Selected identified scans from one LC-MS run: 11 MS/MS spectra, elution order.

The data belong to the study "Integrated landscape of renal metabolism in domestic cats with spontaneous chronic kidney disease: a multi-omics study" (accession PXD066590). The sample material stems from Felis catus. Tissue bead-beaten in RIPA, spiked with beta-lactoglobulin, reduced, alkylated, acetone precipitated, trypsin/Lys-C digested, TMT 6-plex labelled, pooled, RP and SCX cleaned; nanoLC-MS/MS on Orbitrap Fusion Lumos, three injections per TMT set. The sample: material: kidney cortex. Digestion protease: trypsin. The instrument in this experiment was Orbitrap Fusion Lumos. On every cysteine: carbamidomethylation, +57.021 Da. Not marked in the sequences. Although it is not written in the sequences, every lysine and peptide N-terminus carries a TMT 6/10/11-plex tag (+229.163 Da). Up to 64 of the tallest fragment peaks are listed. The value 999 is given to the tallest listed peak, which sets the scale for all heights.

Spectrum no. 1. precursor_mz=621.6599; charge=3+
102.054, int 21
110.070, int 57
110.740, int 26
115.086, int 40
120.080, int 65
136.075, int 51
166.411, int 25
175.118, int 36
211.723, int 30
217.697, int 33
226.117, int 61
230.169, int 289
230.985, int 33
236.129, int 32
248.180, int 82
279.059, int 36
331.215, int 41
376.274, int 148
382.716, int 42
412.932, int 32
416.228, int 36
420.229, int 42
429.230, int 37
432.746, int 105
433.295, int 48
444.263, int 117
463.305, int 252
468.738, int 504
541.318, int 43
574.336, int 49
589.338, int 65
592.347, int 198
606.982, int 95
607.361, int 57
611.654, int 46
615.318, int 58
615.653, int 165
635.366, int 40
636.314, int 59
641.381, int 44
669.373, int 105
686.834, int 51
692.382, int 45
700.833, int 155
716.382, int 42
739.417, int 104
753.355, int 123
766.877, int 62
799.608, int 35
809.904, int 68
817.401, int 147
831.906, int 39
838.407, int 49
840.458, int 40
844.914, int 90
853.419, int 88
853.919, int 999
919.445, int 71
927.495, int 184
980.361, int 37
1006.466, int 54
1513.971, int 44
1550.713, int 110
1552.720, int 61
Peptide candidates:
* TYNRGDSTFESK (confidence 99%)
Fragment ions: 102.05 is imm(E), 120.08 is imm(F), 136.08 is imm(Y), 230.17 is cleaved tag, 331.22 is b1+, 376.27 is y1+, 382.72 is b4++, 463.31 is y2+, 468.74 is b6++, 574.34 is y3-H2O+, 592.35 is y3+, 615.65 is precursor-H2O+++, 636.31 is b9++, 700.83 is b10++, 739.42 is y4+, 766.88 is y11++, 840.46 is y5+, 919.45 is b6-NH3+, 927.50 is y6+, 1006.47 is b7-NH3+

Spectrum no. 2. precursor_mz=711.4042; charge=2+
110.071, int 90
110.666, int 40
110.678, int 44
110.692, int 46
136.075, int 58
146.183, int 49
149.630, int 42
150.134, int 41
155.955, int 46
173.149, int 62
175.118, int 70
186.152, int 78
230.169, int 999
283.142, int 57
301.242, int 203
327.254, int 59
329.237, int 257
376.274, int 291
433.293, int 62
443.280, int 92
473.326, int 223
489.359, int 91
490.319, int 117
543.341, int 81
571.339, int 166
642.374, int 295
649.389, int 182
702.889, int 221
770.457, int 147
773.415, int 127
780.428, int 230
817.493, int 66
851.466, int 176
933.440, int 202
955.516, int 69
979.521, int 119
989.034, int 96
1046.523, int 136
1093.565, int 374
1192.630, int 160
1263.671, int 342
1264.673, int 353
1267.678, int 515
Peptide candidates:
* VNQAMCLK (confidence 99%)
Fragment ions: 230.17 is cleaved tag, 301.24 is a1+, 329.24 is b1+, 376.27 is y1+, 443.28 is b2+, 489.36 is y2+, 543.34 is a3+, 571.34 is b3+, 642.37 is b4+, 649.39 is y3+, 702.89 is precursor-NH3++, 773.42 is b5+, 780.43 is y4+, 851.47 is y5+, 933.44 is b6+, 979.52 is y6+, 1046.52 is b7+, 1093.57 is y7+

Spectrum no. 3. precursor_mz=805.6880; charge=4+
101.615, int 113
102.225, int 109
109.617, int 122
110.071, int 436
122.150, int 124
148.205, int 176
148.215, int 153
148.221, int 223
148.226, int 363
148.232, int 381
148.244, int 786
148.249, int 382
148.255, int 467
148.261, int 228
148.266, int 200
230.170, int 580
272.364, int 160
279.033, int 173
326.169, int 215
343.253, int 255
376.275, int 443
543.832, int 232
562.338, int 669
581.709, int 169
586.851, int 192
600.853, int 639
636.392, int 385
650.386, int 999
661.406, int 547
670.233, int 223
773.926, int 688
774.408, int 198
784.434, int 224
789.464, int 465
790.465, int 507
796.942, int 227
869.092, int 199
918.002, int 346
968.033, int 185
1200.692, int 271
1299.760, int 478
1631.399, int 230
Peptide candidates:
* LEQKENVPPDPEVCISHQVGEK (confidence 90%)
Fragment ions: 110.07 is imm(H), 230.17 is cleaved tag, 326.17 is int PEV, 343.25 is b1+, 376.28 is y1+, 543.83 is b5++, 562.34 is y3+, 600.85 is b6++, 650.39 is b7++, 661.41 is y4+, 789.46 is y5+, 918.00 is b12++, 1200.69 is b6+, 1299.76 is b7+

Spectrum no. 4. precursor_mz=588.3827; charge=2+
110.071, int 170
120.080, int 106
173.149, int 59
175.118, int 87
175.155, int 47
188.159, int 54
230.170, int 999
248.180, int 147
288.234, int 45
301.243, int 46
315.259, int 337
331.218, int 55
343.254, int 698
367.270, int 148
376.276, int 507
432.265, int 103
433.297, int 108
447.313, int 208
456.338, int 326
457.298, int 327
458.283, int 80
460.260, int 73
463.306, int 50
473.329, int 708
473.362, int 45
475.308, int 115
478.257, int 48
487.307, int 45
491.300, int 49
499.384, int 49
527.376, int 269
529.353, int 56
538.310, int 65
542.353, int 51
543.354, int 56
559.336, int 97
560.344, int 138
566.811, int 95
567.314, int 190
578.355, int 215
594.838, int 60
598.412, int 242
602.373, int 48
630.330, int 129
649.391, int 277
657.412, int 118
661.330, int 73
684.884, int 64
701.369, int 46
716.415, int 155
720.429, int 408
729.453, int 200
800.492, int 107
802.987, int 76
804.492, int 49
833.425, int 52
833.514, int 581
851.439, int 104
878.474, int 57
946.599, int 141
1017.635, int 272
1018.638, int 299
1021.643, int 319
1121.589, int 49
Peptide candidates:
* IIAAMAK (confidence 99%)
Fragment ions: 230.17 is cleaved tag, 315.26 is a1+, 343.25 is b1+, 376.28 is y1+, 447.31 is y2+, 456.34 is b2+, 499.38 is a3+, 527.38 is b3+, 560.34 is y3-H2O+, 578.36 is y3+, 598.41 is b4+, 649.39 is y4+, 720.43 is y5+, 729.45 is b5+, 800.49 is b6+, 833.51 is y6+

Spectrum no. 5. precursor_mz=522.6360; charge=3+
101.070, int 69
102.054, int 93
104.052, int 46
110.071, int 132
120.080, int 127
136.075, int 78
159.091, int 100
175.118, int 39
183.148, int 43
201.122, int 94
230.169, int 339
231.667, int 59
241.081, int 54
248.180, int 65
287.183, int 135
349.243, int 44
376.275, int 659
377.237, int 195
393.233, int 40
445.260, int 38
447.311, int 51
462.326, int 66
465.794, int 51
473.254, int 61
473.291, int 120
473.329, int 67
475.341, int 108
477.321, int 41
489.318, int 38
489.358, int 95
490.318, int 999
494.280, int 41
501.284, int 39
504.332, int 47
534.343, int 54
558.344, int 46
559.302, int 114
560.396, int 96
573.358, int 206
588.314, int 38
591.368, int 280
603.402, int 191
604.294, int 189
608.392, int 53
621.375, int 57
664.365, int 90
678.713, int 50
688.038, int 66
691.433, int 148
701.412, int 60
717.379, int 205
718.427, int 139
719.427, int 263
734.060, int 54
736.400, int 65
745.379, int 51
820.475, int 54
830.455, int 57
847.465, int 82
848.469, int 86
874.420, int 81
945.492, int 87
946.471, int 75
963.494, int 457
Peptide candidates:
* FITQEDLNK (confidence 99%)
Fragment ions: 101.07 is imm(Q), 102.05 is imm(E), 120.08 is imm(F), 230.17 is cleaved tag, 349.24 is a1+, 376.28 is y1+, 377.24 is b1+, 462.33 is a2+, 473.29 is y2-NH3+, 490.32 is b2+, 573.36 is b3-H2O+, 591.37 is b3+, 603.40 is y3+, 691.43 is a4+, 701.41 is b4-H2O+, 718.43 is y4+, 719.43 is b4+, 820.48 is a5+, 830.46 is b5-H2O+, 847.47 is y5+, 848.47 is b5+, 945.49 is b6-H2O+, 946.47 is b6-NH3+, 963.49 is b6+

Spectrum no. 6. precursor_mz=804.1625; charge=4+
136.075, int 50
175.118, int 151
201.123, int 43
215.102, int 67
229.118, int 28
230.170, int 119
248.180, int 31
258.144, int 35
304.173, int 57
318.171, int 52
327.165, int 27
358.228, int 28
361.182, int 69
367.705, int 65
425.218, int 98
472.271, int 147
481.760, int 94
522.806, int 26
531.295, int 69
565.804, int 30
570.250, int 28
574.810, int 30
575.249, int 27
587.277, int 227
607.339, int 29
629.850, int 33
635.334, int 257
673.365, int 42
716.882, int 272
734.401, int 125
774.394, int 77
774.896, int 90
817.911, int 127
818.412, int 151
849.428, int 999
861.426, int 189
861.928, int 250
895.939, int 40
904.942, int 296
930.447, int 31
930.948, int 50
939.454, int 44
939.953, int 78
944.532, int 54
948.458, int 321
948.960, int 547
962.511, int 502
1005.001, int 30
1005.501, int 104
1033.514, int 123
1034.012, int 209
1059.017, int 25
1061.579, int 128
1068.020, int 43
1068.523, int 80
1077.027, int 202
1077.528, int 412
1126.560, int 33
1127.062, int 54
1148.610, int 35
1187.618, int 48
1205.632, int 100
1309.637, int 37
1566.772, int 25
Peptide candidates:
* QNYVDLVSGLSSSSDSSSQVKPEADR (confidence 99%)
Fragment ions: 136.08 is imm(Y), 175.12 is y1+, 201.12 is int LS, 215.10 is int VD, 229.12 is int DL, 230.17 is cleaved tag, 258.14 is int SGL, 358.23 is b1+, 361.18 is y3+, 472.27 is b2+, 570.25 is y5-NH3+, 587.28 is y5+, 607.34 is a3+, 629.85 is y9++, 635.33 is b3+, 673.37 is y10++, 716.88 is y11++, 734.40 is b4+, 774.39 is y12++, 774.90 is y12++ iso1, 817.91 is y13++, 818.41 is y13++ iso1, 849.43 is b5+, 861.43 is y14++, 861.93 is y14++ iso1, 895.94 is y15-H2O++, 904.94 is y15++, 939.45 is y16-H2O++, 939.95 is y16-NH3++, 944.53 is y6+, 948.46 is y16++, 948.96 is y16++ iso1, 962.51 is b6+, 1005.00 is y17++, 1033.51 is y18++, 1034.01 is y18++ iso1, 1061.58 is b7+, 1068.02 is y19-H2O++, 1068.52 is y19-NH3++, 1077.03 is y19++, 1077.53 is y19++ iso1, 1126.56 is y20++, 1127.06 is y20++ iso1, 1148.61 is b8+, 1187.62 is b9-H2O+, 1205.63 is b9+

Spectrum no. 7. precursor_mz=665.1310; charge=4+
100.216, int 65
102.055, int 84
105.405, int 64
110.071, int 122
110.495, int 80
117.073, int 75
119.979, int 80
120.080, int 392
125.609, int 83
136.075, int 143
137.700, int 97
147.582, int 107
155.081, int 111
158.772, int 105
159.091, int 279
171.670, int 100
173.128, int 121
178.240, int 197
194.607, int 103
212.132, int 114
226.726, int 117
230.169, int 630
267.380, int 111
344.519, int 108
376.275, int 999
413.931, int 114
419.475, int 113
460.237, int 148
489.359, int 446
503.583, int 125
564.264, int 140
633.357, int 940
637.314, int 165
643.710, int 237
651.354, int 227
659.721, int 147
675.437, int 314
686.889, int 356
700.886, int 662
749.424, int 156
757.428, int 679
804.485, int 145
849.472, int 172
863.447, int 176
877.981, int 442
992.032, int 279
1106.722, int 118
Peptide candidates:
* QLSSSGRPTASVIPSGVEWIK (confidence 90%)
Fragment ions: 102.06 is imm(E), 159.09 is imm(W), 230.17 is cleaved tag, 376.28 is y1+, 489.36 is y2+, 651.35 is b11++, 675.44 is y3+, 700.89 is b12++, 749.42 is y12-NH3++, 757.43 is b13++, 804.49 is y4+, 849.47 is b15++, 877.98 is b16++, 992.03 is b18++

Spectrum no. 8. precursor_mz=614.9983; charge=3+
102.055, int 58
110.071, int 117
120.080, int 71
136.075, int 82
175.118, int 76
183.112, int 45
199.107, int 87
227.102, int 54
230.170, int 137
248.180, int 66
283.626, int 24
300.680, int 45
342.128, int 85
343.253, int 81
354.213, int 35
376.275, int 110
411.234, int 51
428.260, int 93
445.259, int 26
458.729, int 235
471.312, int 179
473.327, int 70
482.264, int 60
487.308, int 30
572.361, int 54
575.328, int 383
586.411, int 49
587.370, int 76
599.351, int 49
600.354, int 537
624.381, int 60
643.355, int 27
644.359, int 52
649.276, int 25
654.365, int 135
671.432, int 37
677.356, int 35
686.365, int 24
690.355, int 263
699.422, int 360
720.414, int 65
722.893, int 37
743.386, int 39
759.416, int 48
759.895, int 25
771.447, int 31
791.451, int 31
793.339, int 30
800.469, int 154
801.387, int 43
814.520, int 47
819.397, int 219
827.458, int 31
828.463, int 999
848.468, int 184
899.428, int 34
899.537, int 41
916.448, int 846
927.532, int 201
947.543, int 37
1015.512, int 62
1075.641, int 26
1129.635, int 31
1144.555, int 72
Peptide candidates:
* LQEVEVPEDFGPVR (confidence 99%)
Fragment ions: 102.06 is imm(E), 120.08 is imm(F), 175.12 is y1+, 199.11 is int PE-CO, 227.10 is int PE, 230.17 is cleaved tag, 342.13 is int PED, 343.25 is b1+, 354.21 is y3-NH3+, 411.23 is y4-NH3+, 428.26 is y4+, 458.73 is y8++, 471.31 is b2+, 572.36 is a3+, 575.33 is y5+, 600.35 is b3+, 690.36 is y6+, 699.42 is b4+, 800.47 is a5+, 801.39 is y7-H2O+, 819.40 is y7+, 828.46 is b5+, 899.43 is y8-NH3+, 899.54 is a6+, 916.45 is y8+, 927.53 is b6+, 1015.51 is y9+, 1144.56 is y10+

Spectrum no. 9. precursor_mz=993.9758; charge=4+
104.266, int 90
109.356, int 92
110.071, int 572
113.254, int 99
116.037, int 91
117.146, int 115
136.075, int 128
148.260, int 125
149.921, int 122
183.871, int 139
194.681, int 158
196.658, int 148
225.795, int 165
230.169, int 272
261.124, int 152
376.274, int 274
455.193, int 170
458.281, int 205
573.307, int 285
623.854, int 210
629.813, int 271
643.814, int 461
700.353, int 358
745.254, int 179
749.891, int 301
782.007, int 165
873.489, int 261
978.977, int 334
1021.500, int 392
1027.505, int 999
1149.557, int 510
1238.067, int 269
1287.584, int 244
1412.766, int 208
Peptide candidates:
* IDDIYGDQHLVCTCPPMEVYESPFSEEKR (confidence 90%)
Fragment ions: 110.07 is imm(H), 136.08 is imm(Y), 230.17 is cleaved tag, 455.19 is int PPME, 458.28 is b2+, 573.31 is b3+, 643.81 is b9++, 700.35 is b10++, 749.89 is b11++, 978.98 is y14++, 1021.50 is b7+, 1027.51 is y15++, 1149.56 is b8+, 1238.07 is y18++, 1287.58 is y19++

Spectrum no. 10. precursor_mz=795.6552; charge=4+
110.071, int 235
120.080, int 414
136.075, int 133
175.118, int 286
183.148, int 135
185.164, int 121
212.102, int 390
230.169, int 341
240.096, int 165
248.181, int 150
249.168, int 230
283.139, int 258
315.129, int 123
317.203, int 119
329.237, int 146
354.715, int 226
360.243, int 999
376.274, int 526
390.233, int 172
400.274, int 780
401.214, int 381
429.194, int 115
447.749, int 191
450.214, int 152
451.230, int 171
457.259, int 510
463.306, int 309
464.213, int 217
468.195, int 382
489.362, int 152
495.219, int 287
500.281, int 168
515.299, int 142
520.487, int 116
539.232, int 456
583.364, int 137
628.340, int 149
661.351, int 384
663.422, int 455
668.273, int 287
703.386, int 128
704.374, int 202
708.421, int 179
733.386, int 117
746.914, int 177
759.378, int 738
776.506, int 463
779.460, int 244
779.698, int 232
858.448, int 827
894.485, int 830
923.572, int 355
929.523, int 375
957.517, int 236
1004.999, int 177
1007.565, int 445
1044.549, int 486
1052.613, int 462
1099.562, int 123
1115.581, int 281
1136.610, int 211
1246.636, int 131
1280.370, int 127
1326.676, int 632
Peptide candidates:
* VAPPNADLEQGFQEGAPNASVVMQVPER (confidence 99%)
Fragment ions: 120.08 is imm(F), 175.12 is y1+, 230.17 is cleaved tag, 283.14 is int PNA, 315.13 is int EQG, 329.24 is b1+, 400.27 is b2+, 401.21 is y3+, 429.19 is int ADLE, 495.22 is int PPNAD, 500.28 is y4+, 628.34 is y5+, 708.42 is b5+, 759.38 is y6+, 779.46 is b6+, 858.45 is y7+, 894.49 is b7+, 957.52 is y8+, 1007.57 is b8+, 1044.55 is y9+, 1115.58 is y10+, 1136.61 is b9+, 1326.68 is y12+

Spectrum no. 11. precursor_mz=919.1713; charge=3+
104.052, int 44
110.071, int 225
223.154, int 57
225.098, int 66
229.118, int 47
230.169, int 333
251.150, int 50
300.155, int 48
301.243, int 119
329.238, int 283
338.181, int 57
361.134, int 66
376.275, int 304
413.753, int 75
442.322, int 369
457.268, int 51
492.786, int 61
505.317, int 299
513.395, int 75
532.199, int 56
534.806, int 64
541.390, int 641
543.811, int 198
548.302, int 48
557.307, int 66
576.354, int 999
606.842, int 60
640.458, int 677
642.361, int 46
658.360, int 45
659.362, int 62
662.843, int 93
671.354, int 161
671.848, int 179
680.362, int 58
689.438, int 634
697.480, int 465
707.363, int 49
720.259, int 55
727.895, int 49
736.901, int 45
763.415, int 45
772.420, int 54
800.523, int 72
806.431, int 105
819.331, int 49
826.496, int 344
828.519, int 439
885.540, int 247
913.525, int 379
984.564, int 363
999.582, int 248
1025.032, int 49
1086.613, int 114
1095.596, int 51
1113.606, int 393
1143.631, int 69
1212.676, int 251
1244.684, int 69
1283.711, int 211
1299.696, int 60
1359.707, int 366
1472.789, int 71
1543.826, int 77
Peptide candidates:
* VLVVGMGNSGTDIAVEASHLAEK (confidence 99%)
Fragment ions: 104.05 is imm(M), 110.07 is imm(H), 223.15 is int HL-CO, 225.10 is int SH, 229.12 is int DI, 230.17 is cleaved tag, 251.15 is int HL, 300.16 is int DIA, 301.24 is a1+, 329.24 is b1+, 338.18 is int SHL, 361.13 is int SGTD, 376.28 is y1+, 413.75 is y5++, 442.32 is b2+, 457.27 is y6++, 492.79 is y7++, 505.32 is y2+, 513.40 is a3+, 541.39 is b3+, 548.30 is y8-H2O++, 557.31 is y8++, 576.35 is y3+, 606.84 is y9++, 640.46 is b4+, 642.36 is y10++, 689.44 is y4+, 697.48 is b5+, 800.52 is a6+, 826.50 is y5+, 828.52 is b6+, 885.54 is b7+, 913.53 is y6+, 984.56 is y7+, 999.58 is b8+, 1025.03 is b19-H2O++, 1086.61 is b9+, 1095.60 is y8-H2O+, 1113.61 is y8+, 1143.63 is b10+, 1212.68 is y9+, 1244.68 is b11+, 1283.71 is y10+, 1359.71 is b12+, 1472.79 is b13+, 1543.83 is b14+